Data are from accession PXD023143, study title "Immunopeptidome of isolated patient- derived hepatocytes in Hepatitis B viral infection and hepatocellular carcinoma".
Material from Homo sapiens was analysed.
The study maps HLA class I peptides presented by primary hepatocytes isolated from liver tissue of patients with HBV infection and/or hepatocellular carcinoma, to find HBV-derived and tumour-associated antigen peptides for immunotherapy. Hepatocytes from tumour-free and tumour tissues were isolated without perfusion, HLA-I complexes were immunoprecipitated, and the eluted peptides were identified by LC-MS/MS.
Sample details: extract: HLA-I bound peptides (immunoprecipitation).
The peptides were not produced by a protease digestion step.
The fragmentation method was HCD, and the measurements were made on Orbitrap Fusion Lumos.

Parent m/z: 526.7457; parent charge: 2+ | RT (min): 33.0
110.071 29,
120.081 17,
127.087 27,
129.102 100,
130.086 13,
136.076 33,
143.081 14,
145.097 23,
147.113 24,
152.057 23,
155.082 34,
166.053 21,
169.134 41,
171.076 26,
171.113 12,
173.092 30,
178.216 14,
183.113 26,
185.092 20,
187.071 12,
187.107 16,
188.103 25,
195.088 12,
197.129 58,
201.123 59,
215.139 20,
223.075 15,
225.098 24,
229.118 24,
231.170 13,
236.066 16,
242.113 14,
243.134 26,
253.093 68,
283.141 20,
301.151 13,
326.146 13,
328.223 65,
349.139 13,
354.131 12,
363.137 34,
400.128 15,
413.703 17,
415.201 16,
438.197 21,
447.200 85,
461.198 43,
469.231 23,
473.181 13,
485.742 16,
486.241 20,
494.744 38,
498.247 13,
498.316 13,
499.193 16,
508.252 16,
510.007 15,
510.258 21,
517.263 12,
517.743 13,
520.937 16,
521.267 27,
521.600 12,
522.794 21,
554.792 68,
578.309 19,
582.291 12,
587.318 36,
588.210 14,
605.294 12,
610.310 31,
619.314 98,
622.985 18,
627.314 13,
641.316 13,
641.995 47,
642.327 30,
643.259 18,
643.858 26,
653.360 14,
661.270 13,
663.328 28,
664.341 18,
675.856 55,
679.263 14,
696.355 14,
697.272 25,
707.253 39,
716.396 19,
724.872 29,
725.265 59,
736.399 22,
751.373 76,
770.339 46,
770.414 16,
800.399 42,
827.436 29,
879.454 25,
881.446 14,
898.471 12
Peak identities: y2 +VL at 231.170, y3 +P at 328.223, y6 +TSH at 653.360, y7 +M(+15.99) at 800.399, y8++ +H at 469.231, b2 +DH at 253.093, b3 +M(+15.99) at 400.128, b5 +TS at 588.210, b6 +H at 725.265, b6++ at 363.137, b8++ +PV at 461.198, y7-CH4SO at 736.399, b6-CH4SO at 661.270, b6-H2O at 707.253, b6-H2O++ at 354.131, a2 at 225.098, a6 at 697.272, parent-CH4SO++ at 494.744, parent-H2O++ at 517.743, immonium H at 110.071
Candidate peptides:
* DHM(+15.99)TSHPVL: very high, 99%
Chemical formula: C44H69N13O15S
Calculated monoisotopic mass: 1051.4757 Da
Precursor mass error: +1.1 ppm
Matched intensity: 23%
Cleavages seen: 7 of 8
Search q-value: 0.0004
Protein: Sorting nexin-33 (SNX33, Q8WV41)
Location: 315-323
Taxon: Homo sapiens
Observed mass: 1051.477 Da
Order taken from the database: T4-S5